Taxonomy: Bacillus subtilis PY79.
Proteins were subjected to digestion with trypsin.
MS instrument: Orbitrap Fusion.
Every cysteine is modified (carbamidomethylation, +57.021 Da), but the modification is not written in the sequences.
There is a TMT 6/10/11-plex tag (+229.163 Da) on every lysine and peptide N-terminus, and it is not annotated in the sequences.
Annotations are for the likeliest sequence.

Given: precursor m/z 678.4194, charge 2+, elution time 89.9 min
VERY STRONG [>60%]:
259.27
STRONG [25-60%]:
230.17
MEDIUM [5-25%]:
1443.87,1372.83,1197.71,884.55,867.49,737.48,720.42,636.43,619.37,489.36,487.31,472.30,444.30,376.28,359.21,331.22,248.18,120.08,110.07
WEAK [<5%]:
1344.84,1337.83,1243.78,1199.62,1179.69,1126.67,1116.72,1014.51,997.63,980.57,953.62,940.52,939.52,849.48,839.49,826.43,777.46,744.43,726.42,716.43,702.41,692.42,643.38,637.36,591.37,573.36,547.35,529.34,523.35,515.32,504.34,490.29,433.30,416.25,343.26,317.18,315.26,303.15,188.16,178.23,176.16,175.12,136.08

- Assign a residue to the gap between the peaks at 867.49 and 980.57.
  Subtraction gives 113.08, which matches the residue mass of leucine or isoleucine (L/I) (113.08).

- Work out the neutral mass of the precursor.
  The expression (m/z − 1.00728) × 2 evaluates to 1354.824 Da.

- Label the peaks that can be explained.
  {"376.28": "y(1)", "489.36": "y(2)", "636.43": "y(3)", "737.48": "y(4)", "884.55": "y(5)", "997.63": "y(6)", "359.21": "b(1)", "472.30": "b(2)", "619.37": "b(3)", "720.42": "b(4)", "867.49": "b(5)", "980.57": "b(6)", "702.41": "b(4)-H2O", "849.48": "b(5)-H2O", "331.22": "a(1)", "444.30": "a(2)", "591.37": "a(3)", "692.42": "a(4)", "839.49": "a(5)", "120.08": "immonium F", "230.17": "intact tag"}

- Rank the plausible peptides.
  EIFTFLK
How sure: 99%

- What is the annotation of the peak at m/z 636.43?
  The peak at m/z 636.43 belongs to y(3), i.e. the last 3 residues (FLK), charge 1+.

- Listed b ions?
  b1, b2, b3, b4, b5 and b6.

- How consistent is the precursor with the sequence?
  The calculated m/z equals 678.4206; accordingly, the error equals -1.7 ppm.

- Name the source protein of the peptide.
  Uncharacterized HTH-type transcriptional regulator YvdT (yvdT, O07001), residues 182 to 188.